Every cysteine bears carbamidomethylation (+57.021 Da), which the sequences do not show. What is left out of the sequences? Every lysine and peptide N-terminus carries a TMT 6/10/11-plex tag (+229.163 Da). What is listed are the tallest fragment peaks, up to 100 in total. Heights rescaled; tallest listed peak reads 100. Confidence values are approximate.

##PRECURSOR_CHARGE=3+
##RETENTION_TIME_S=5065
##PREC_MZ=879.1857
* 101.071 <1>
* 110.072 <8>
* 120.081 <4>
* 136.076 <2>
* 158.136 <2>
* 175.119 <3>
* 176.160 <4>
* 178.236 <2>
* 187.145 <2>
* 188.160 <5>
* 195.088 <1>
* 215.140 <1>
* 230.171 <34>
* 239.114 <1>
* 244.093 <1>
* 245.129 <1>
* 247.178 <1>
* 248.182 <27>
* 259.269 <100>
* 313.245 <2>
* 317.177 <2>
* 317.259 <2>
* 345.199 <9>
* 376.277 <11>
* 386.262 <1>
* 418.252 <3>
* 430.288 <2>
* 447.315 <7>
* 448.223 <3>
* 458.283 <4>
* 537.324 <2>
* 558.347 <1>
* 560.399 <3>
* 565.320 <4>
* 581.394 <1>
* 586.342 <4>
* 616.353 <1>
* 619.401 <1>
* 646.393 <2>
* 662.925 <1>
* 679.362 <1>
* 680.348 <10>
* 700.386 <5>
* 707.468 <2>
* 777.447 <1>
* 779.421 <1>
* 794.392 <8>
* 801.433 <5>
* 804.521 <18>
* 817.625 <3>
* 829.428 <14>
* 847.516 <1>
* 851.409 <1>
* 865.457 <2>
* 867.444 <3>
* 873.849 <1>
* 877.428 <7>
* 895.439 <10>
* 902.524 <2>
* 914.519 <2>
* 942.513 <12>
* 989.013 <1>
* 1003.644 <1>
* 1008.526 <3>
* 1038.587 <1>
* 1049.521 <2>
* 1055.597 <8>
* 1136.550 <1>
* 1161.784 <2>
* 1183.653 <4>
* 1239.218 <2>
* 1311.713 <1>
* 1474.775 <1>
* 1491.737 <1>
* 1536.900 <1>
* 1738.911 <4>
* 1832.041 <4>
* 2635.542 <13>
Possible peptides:
1) DLQNELIQQYKPFIAK 99%
Modifications: only the fixed ones; Molecular formula: C114[13C]12H202N25[15N]3O32; Calculated mass: 2634.5354 Da; Intensity explained: 42%; Bonds covered: 15 of 15; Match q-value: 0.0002; Taxon: Bacillus subtilis; Observed mass: 2634.535 Da; Stretches of unproven order: none
Marked peaks:
101.071	imm Q
120.081	imm F
136.076	imm Y
230.171	cleaved tag
345.199	b1
376.277	y1
430.288	a2
447.315	y2
458.283	b2
558.347	a3
560.399	y3
581.394	y6^2
586.342	b3
662.925	y7^2
700.386	b4
707.468	y4
777.447	internal QQYK
801.433	a5
804.521	y5
829.428	b5
914.519	a6
942.513	b6
1038.587	b13^2
1055.597	b7
1161.784	y6
1183.653	b8
1311.713	b9
1474.775	b10
1832.041	b11
2635.542	prec

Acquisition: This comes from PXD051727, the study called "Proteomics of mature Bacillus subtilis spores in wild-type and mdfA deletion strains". The sample derives from Bacillus subtilis PY79. Sample details: strain: PY79; material: mature spores; extract: high pH reversed-phase peptide fraction; fraction: 7. The sample was digested using trypsin. Instrument | Orbitrap Fusion.